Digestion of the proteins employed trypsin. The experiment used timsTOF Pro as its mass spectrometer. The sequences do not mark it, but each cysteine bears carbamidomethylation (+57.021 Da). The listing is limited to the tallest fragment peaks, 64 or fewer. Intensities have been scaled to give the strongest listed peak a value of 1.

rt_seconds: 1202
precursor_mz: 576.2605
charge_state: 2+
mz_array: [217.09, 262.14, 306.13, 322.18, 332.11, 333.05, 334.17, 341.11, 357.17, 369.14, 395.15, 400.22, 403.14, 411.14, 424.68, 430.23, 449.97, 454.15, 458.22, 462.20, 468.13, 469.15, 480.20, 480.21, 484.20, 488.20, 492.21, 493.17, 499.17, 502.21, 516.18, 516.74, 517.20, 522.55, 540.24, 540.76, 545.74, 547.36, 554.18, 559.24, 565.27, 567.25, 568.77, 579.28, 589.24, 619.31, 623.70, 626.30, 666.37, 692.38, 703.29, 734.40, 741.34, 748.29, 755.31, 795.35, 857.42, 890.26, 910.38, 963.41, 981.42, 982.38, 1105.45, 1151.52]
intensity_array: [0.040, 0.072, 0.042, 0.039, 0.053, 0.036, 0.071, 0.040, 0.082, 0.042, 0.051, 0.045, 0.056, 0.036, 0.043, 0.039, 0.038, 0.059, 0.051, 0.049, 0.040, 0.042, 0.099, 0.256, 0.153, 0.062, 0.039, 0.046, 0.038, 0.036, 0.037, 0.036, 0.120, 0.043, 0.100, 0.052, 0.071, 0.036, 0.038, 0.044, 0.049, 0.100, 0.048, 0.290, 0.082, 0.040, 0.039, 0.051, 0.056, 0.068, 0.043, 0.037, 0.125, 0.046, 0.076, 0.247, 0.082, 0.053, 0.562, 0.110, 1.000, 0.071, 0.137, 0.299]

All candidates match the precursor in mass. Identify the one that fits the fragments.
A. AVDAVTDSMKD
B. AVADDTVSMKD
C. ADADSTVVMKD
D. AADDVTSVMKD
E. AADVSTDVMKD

(B)
Per candidate, the matched b and y ions number 6 for A, 8 for B, 3 for C, 3 for D and 4 for E.

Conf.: confident, 99%
Ion assignments: 262.14 is y2, 332.11 is internal-DDT, 357.17 is b4, 403.14 is internal-ADDT, 462.20 is y4-H2O, 480.21 is y4, 540.76 is y10^2, 567.25 is parent-H2O^2, 579.28 is y5, 741.34 is b8-H2O, 795.35 is y7, 910.38 is y8, 963.41 is y9-H2O, 981.42 is y9, 1151.52 is parent